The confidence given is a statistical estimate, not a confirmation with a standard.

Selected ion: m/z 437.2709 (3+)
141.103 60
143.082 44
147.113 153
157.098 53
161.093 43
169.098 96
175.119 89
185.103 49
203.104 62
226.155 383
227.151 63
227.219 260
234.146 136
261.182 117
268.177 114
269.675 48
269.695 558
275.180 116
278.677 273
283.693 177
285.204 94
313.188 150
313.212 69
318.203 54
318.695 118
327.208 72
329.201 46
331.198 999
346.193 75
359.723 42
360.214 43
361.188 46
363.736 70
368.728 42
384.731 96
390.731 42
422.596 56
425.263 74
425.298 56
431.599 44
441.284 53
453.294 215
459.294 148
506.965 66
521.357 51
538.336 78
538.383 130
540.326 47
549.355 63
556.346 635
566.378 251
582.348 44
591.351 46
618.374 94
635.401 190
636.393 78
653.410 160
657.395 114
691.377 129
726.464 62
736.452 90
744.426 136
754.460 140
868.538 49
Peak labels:
mz,ion
147.113,y1
234.146,y2
331.198,y3
459.294,y4
556.346,y5
278.677,y5²⁺
657.395,y6
329.201,y6²⁺
744.426,y7
591.351,y11²⁺
285.204,b2
453.294,b4
227.151,b4²⁺
566.378,b5
283.693,b5²⁺
653.410,b6
327.208,b6²⁺
754.460,b7
582.348,b11²⁺
313.188,y3-H2O
157.098,y3-H2O²⁺
441.284,y4-H2O
538.336,y5-H2O
269.675,y5-H2O²⁺
268.177,b2-NH3
549.355,b5-NH3
275.180,b5-NH3²⁺
635.401,b6-H2O
318.203,b6-H2O²⁺
318.695,b6-NH3²⁺
736.452,b7-H2O
368.728,b7-H2O²⁺
425.298,a4
538.383,a5
726.464,a7
431.599,prec-NH3³⁺
141.103,int. PA-CO
169.098,int. PA
226.155,int. PK
Best candidate: KRPALSTPKPSK - 99%
Molecular formula: C58H104N18O16; Calculated mass: 1308.7878 Da; Intensity explained: 72%; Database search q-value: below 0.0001; Source protein: Nucleophosmin (npm1a, E7FCU0); Protein positions: 137-148; Precursor neutral mass: 1308.791 Da

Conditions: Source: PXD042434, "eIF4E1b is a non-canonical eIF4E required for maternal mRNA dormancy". The analysed material came from Danio rerio. The peptides result from digestion with trypsin. Fragmentation type: HCD.